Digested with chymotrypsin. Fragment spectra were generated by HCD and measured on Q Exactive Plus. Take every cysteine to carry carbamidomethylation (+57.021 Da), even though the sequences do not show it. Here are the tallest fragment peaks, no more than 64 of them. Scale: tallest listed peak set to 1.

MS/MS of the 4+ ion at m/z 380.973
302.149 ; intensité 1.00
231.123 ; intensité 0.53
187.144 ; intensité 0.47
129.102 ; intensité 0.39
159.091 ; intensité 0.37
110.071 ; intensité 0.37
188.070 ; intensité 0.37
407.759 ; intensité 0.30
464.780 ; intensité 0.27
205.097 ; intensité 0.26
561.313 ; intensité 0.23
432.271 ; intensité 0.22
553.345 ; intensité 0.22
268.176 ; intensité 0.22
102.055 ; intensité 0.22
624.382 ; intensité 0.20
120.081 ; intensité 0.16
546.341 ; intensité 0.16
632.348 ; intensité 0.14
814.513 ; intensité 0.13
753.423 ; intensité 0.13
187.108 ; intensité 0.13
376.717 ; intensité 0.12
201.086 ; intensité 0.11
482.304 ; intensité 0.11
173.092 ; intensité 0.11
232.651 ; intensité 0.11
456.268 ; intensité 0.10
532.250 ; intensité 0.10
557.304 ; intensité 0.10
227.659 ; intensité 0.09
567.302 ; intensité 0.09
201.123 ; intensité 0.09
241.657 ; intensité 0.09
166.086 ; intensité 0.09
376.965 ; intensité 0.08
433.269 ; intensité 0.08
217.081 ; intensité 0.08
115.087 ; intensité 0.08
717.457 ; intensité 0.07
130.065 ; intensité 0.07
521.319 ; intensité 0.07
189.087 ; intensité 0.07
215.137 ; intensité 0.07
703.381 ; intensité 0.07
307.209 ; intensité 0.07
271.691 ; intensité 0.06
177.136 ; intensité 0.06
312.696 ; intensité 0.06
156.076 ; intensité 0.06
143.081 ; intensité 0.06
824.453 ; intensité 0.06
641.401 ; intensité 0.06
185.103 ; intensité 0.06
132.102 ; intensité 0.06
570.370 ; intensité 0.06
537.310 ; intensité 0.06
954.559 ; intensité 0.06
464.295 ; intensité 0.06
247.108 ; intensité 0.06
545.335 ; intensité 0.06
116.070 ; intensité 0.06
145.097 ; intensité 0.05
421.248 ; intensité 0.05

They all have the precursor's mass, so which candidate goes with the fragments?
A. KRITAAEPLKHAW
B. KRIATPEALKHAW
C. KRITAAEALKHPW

C (KRITAAEALKHPW). How many b and y ions does each candidate match? 3 for A, 2 for B and 6 for C.

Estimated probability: 99%
Fragment matches:
y2 302.149
Imm-W 159.091
Imm-H 110.071
y1 205.097
b5-NH3 553.345
b2-NH3 268.176
Imm-E 102.055
b6-NH3 624.382
b7-NH3 753.423
precursor-NH3^4+ 376.717
b4-NH3 482.304
y4 567.302
b4-NH3^2+ 241.657
precursor-NH3^4+ isotope 376.965
b6-NH3^2+ 312.696
b8-NH3 824.453
b6 641.401
b5 570.370
b8^2+ 421.248